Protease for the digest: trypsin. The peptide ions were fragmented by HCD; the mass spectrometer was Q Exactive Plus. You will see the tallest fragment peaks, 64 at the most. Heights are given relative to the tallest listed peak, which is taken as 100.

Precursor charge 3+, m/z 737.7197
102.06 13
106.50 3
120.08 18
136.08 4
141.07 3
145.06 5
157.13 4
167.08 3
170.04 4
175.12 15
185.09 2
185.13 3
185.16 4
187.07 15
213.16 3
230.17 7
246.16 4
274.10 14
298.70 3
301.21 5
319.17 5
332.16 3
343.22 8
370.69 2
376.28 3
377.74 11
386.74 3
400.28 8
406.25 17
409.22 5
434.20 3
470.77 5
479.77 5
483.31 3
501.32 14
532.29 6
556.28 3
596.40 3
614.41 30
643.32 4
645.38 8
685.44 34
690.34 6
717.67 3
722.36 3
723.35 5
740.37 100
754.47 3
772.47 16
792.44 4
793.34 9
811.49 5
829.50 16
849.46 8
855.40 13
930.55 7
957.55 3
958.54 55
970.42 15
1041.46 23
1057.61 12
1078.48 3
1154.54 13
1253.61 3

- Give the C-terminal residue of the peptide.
  Arginine (R).

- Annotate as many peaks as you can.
  y1+ at 175.12 | y2+ at 246.16 | y3+ at 409.22 | y4+ at 556.28 | y5+ at 643.32 | y6+ at 740.37 | y6++ at 370.69 | y7+ at 855.40 | y8+ at 970.42 | y9+ at 1041.46 | y10+ at 1154.54 | y11+ at 1253.61 | b1+ at 301.21 | b2+ at 400.28 | b3+ at 501.32 | b4+ at 614.41 | b5+ at 685.44 | b6+ at 772.47 | b7+ at 829.50 | b8+ at 958.54 | b9+ at 1057.61 | y6-H2O+ at 722.36 | y6-NH3+ at 723.35 | b3-H2O+ at 483.31 | b4-H2O+ at 596.40 | b6-H2O+ at 754.47 | b7-H2O+ at 811.49 | a8+ at 930.55 | int(SG) at 145.06 | int(LA-CO) at 157.13 | int(PS-H2O) at 167.08 | int(PS) at 185.09 | int(LA) at 185.13 | int(VL-CO) at 185.16 | int(GE) at 187.07 | int(VL) at 213.16 | int(SGE) at 274.10 | int(PSF) at 332.16 | immonium E at 102.06 | immonium F at 120.08 | immonium Y at 136.08 | cleaved tag at 230.17

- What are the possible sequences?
  [TMT6plex]-AVTLASGEVLADDPSFYAR - 99%